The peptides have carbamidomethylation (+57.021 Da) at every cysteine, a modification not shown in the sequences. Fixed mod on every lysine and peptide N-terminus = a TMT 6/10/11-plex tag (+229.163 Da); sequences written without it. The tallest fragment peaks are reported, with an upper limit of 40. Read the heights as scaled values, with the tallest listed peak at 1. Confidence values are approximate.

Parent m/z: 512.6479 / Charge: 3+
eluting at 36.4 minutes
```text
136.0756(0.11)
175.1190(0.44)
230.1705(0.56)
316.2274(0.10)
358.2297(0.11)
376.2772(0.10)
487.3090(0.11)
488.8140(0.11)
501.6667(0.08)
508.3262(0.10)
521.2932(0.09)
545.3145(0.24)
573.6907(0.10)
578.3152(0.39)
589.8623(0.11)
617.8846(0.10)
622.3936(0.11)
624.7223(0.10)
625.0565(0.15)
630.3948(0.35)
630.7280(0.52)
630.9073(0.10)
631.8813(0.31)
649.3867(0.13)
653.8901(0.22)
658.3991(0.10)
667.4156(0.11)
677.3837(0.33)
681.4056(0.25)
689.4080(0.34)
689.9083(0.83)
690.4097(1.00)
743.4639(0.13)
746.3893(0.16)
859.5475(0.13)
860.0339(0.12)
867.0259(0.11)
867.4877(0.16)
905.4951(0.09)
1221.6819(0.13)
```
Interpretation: GAYGVVEKVR, secure
Intensity explained: 34%; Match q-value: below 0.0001; Precursor neutral mass: 1534.922 Da
Fragment matches: Imm-Y at 136.0756, y1 at 175.1190, intact tag at 230.1705, y3²⁺ at 316.2274, b2 at 358.2297, y7²⁺ at 508.3262, b3 at 521.2932, b4 at 578.3152, y8²⁺ at 589.8623, b8²⁺ at 631.8813, a5 at 649.3867, b5 at 677.3837, y4-NH3 at 743.4639, b7 at 905.4951

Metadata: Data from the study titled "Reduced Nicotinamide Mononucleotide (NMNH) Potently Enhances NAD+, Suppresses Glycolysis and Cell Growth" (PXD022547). Taxon: Homo sapiens. Recorded for this sample: material: cultured cells. Peptides were generated by digestion with trypsin. Acquisition details: instrument Orbitrap Fusion Lumos, fragmentation HCD.